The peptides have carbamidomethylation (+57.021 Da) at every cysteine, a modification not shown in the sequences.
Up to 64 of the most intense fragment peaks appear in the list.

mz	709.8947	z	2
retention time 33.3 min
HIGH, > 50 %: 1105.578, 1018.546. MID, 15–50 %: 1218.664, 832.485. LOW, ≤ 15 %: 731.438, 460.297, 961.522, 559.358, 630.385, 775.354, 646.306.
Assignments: 630.385 (y6), 731.438 (y7), 832.485 (y8), 961.522 (y9), 1018.546 (y10), 1105.578 (y11), 1218.664 (y12)
Peptide call: SLLSGETTAVEIAK 99%
Mods: none | Chemical formula: C61H107N15O23 | Protein: Glutamyl-tRNA(Gln) amidotransferase subunit A, chloroplastic/mitochondrial (GATA, Q9LI77) | Protein's organism: Arabidopsis thaliana | Precursor neutral mass: 1417.775 Da

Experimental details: The sample originates from Arabidopsis thaliana. Recorded for this sample: strain: Col-0; time: 2.5 weeks growth; medium: soil, 16 hour photoperiod. The protein sample was treated with trypsin for digestion. Tandem mass spectra were obtained on Q Exactive.